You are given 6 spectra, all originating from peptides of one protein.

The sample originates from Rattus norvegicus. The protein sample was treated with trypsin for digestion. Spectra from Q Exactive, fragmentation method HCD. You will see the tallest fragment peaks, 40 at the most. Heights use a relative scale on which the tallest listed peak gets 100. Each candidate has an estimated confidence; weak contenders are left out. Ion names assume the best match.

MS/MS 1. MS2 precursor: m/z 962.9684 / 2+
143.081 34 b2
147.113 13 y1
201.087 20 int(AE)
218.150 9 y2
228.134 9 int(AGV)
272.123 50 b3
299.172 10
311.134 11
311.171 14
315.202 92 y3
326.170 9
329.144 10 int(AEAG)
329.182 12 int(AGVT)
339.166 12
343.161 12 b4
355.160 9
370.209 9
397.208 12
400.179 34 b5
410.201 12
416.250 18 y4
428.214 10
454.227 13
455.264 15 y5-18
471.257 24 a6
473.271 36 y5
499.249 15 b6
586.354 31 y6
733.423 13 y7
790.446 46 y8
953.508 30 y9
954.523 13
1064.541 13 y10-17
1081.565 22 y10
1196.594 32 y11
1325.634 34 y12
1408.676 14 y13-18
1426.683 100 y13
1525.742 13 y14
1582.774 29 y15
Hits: {"AAEAGVTEDQYGFLGTPAK": "99%"}

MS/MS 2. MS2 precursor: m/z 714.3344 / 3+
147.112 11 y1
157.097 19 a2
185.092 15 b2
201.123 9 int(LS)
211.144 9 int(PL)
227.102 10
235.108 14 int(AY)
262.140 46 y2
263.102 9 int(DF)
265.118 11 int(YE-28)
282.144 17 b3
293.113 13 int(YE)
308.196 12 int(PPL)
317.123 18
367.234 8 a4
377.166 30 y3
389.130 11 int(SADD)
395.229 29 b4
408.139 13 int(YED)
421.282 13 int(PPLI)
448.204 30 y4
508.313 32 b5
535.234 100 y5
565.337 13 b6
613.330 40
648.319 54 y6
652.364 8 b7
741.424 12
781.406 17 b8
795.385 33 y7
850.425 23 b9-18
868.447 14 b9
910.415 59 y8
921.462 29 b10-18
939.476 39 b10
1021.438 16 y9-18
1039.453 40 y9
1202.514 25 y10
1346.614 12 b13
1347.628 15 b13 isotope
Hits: {"SPPLIGSESAYEDFLSADDK": "95%"}

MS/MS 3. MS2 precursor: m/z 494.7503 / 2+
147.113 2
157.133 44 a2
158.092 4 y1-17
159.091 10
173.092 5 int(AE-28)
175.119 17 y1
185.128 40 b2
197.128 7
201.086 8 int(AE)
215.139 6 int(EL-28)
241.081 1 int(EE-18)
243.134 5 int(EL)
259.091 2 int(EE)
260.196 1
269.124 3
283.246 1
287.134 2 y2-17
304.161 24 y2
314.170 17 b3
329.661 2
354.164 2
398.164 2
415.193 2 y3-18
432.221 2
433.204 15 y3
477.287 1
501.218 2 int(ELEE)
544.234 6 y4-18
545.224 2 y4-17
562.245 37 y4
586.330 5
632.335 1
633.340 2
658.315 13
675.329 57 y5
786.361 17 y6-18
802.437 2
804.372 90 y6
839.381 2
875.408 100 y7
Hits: {"IAELEEER": "99%"}

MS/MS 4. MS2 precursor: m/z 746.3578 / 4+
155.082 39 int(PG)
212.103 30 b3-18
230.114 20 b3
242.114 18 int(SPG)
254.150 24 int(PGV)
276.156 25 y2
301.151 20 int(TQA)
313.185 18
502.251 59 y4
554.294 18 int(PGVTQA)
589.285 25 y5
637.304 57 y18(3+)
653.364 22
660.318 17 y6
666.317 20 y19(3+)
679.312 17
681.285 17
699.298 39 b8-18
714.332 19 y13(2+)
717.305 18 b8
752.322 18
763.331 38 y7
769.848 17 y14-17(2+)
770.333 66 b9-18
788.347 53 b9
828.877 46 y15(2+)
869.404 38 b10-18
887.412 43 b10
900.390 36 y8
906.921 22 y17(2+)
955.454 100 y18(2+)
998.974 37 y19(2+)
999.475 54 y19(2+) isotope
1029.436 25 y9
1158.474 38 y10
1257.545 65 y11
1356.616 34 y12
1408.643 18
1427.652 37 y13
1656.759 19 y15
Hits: {"ASAEGEATAVVSPGVTQAVVEEHCASPEEK": "99%"}

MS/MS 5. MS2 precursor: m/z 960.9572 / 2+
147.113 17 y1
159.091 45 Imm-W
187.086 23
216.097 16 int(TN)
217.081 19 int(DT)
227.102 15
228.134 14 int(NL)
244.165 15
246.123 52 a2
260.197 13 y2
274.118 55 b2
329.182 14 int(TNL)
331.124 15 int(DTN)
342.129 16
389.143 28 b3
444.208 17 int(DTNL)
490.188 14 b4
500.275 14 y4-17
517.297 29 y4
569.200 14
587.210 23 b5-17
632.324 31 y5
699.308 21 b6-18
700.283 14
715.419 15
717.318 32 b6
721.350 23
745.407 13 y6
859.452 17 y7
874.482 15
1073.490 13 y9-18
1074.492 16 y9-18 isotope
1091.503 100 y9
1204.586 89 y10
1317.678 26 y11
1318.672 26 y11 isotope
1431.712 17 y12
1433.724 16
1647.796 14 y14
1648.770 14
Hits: {"SWDTNLIECNLDQELK": "99%"}

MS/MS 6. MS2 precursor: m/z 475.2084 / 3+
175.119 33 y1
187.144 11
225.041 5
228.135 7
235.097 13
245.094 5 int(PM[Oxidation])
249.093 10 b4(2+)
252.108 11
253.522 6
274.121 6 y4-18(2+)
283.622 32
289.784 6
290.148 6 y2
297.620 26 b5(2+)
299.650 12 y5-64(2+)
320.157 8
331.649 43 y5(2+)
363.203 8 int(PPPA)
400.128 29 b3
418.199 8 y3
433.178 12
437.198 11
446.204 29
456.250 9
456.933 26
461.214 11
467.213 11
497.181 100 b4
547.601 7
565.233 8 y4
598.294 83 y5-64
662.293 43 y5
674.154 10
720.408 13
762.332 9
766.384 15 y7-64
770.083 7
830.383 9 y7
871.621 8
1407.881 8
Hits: {"HM[Oxidation]DPPPAPM[Oxidation]QDR": "99%"}

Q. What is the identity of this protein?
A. Microtubule-associated protein 1B (Map1b, P15205).